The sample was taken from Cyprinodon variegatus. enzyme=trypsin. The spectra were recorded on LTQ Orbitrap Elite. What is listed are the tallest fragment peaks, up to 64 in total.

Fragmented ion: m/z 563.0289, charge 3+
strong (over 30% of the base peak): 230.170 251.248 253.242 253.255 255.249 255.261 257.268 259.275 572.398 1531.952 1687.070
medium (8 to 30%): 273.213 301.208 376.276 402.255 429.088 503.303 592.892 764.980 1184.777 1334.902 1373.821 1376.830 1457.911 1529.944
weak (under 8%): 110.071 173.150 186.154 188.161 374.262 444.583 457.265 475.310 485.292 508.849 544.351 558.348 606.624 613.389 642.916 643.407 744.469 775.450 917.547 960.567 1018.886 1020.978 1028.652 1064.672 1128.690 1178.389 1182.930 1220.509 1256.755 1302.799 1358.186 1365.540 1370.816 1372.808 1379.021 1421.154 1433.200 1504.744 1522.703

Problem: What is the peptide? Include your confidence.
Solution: [TMT6plex]-ATTPASK[TMT6plex]PVK[TMT6plex]
Reliability: 99%

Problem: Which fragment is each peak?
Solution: prec = 1687.070, tag ion = 230.170, y3 = 572.398, y7²⁺ = 592.892, b3 = 503.303, y7 = 1184.777, y1 = 376.276, b2 = 402.255, a1 = 273.213, b1 = 301.208, y5²⁺ = 508.849, b7²⁺ = 558.348, a3 = 475.310, a2 = 374.262, b3-H2O = 485.292

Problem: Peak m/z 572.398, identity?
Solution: The peak at m/z 572.398 is y3: the last 3 residues (PVK), charge 1+.

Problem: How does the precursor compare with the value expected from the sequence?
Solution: Calculated m/z: 563.0289; error: 0.0 ppm.

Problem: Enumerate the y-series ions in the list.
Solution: y1, y3, y5 and y7.